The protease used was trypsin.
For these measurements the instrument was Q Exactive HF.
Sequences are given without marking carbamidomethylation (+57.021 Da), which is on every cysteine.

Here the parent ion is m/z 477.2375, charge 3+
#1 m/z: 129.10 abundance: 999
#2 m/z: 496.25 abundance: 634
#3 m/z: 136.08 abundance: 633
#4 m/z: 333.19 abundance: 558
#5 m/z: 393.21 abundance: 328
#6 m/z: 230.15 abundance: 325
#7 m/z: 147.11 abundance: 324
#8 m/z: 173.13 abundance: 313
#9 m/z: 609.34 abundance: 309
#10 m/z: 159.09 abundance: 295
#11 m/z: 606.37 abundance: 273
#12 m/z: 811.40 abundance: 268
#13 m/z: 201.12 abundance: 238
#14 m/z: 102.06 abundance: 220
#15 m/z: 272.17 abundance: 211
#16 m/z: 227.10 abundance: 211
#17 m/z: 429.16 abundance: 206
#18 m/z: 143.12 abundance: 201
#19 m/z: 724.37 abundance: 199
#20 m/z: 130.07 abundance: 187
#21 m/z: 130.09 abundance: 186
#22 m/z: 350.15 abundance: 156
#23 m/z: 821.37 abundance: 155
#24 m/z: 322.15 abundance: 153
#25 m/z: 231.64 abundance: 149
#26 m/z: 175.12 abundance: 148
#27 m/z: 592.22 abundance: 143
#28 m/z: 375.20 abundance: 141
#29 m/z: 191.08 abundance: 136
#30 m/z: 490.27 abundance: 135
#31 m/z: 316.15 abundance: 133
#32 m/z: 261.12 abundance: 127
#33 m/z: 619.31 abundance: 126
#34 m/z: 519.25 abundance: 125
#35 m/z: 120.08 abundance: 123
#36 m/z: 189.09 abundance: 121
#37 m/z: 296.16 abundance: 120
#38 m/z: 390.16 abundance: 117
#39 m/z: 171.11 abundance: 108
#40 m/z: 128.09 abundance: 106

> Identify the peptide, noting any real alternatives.
1. TKYPESDIYWK | confident, 99%

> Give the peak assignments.
  102.06 imm E
  129.10 y_1-H2O
  130.09 y_1-NH3
  136.08 imm Y
  147.11 y_1
  159.09 imm W
  227.10 int. PE
  230.15 b_2
  261.12 int. YP
  316.15 int. SDI
  322.15 int. YW-CO
  333.19 y_2
  350.15 int. YW
  375.20 b_3-H2O
  390.16 int. YPE
  393.21 b_3
  429.16 int. PESD
  490.27 b_4
  496.25 y_3
  519.25 y_8++
  609.34 y_4
  619.31 b_5
  724.37 y_5
  811.40 y_6
  821.37 b_7

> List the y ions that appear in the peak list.
y1, y2, y3, y4, y5, y6 and y8.

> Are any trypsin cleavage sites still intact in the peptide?
1, namely after K2.